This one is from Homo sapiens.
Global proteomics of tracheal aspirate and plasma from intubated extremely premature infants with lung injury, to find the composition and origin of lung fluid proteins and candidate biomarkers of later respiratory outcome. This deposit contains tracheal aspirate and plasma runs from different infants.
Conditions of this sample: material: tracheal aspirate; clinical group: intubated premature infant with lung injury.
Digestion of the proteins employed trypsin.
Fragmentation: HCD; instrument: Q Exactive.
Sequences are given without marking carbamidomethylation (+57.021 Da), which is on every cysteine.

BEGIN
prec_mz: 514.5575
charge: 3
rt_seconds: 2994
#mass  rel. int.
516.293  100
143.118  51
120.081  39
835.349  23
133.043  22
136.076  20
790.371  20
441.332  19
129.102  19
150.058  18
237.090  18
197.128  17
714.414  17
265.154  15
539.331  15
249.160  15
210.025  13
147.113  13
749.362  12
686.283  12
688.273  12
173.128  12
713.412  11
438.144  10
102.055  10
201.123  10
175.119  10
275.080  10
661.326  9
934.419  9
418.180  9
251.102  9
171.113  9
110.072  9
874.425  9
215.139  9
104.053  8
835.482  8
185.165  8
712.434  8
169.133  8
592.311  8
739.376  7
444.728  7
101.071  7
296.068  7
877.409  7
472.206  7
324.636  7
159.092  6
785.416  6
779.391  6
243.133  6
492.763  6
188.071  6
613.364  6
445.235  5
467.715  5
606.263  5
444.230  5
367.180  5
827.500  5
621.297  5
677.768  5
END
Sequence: GLCNYVFSEHCR [99%]
Modifications: only the fixed ones
Molecular formula: C65H96N20O20S2
Bonds covered: 7 of 11
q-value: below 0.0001
From protein: Mucin-5B (MUC5B, Q9HC84)
Organism: Homo sapiens
Residues the ladder does not order: G1-L2, N4-Y5, S8-E9, H10-C11
Annotation:
| m/z | ion |
|---|---|
| 175.119 | y(1) |
| 472.206 | y(3) |
| 688.273 | y(5) |
| 835.349 | y(6) |
| 418.180 | y(6)^2 |
| 934.419 | y(7) |
| 467.715 | y(7)^2 |
| 606.263 | y(9)^2 |
| 686.283 | y(10)^2 |
| 171.113 | b(2) |
| 677.768 | y(10)-NH3^2 |
| 143.118 | a(2) |
| 438.144 | internal CNY |
| 102.055 | imm(E) |
| 110.072 | imm(H) |
| 120.081 | imm(F) |
| 133.043 | imm(C(cam)) |
| 136.076 | imm(Y) |